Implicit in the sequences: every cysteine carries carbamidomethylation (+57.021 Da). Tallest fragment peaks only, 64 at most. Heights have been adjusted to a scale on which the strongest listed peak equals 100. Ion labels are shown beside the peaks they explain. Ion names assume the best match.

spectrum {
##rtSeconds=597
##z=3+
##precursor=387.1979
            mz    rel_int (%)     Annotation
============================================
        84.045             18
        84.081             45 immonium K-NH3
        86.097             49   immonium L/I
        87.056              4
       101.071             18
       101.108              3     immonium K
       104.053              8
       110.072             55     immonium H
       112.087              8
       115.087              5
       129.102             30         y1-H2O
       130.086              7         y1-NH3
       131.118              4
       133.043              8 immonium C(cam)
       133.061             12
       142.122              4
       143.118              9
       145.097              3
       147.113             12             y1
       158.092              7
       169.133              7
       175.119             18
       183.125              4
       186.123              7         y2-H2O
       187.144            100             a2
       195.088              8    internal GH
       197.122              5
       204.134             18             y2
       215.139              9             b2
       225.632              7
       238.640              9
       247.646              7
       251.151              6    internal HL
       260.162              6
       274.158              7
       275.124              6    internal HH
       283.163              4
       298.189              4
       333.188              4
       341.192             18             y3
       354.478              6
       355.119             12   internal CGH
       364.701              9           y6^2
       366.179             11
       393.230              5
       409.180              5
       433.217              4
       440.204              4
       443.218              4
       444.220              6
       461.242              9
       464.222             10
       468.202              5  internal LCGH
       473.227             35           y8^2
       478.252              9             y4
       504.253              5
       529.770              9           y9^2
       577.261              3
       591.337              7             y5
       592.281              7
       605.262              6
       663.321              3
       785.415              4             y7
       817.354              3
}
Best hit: TLCGHLHHGK
How sure: high
Runners-up: -
Mods: only the fixed ones | Formula: C49H78N18O13S | Calculated monoisotopic mass: 1158.5716 Da | Error: +0.2 ppm | Share of listed intensity explained: 63% | Taxon: Homo sapiens

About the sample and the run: The biological material was derived from Homo sapiens. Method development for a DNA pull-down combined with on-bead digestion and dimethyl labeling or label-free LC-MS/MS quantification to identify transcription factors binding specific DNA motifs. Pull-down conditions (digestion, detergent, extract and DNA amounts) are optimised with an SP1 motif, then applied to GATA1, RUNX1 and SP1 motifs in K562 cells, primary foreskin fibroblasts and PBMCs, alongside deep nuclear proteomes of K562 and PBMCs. Recorded for this sample: material: peripheral blood mononuclear cell nuclear extract; treatment: none (nuclear proteome); extract: nuclear extract, FASP digest; method: label-free, SAX fractionation; fraction: SAX pH 11. Peptide fragmentation: HCD.